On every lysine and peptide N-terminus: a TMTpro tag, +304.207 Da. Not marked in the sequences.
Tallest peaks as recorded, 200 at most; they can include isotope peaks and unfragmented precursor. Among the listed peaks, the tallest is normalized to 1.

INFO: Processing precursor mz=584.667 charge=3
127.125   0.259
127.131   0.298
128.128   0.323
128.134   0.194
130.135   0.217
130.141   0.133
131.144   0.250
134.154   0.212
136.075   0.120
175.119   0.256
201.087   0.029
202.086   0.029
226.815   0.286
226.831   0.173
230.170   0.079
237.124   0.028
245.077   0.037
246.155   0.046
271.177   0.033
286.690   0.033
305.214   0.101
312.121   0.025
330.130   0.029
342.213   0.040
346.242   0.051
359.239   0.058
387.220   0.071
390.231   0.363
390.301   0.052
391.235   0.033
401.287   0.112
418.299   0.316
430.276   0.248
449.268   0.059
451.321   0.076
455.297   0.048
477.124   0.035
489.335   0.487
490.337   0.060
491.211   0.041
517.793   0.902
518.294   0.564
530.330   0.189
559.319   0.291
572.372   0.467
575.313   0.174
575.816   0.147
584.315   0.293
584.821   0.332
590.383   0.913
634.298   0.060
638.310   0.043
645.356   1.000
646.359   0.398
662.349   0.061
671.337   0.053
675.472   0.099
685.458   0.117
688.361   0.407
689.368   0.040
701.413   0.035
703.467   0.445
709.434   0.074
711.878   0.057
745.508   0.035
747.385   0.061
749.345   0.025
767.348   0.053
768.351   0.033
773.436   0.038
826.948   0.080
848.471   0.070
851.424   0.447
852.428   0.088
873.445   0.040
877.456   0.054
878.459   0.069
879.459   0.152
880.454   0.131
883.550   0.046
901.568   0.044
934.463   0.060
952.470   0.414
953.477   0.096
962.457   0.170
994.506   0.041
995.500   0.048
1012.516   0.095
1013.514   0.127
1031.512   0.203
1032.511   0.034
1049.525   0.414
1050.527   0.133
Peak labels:
mz,ion
590.38,b3
489.34,b2
572.37,b3-H2O
851.42,y7
703.47,b4
952.47,y8
1049.53,y9
688.36,y6
128.13,tag reporter
418.30,b1
127.13,tag reporter
559.32,y5
127.13,tag reporter
175.12,y1
131.14,tag reporter
430.28,y4
130.14,tag reporter
134.15,tag reporter
1031.51,y9-H2O
128.13,tag reporter
130.14,tag reporter
1050.53,y9 M+1
136.08,immonium Y
685.46,b4-H2O
305.21,tag ion
675.47,a4
953.48,y8 M+1
852.43,y7 M+1
934.46,y8-H2O
490.34,b2 M+1
359.24,y3
671.34,y6-NH3
390.30,a1
883.55,b6-H2O
246.16,y2
901.57,b6
491.21,int(PTYE)
342.21,y3-NH3
689.37,y6 M+1
1032.51,y9-H2O M+1
330.13,int(EEA)
201.09,int(EA)
312.12,int(EEA-H2O)
Assignment: LATLPTYEEAIAR
Probability: 99%
Modifications: only the fixed ones; Elemental formula: C73[13C]7H131N17[15N]2O24; Explained intensity: 54%; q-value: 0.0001; Order not fixed by the main ion series: none

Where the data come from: The proteins had been digested by trypsin. Data were collected on Orbitrap Fusion Lumos.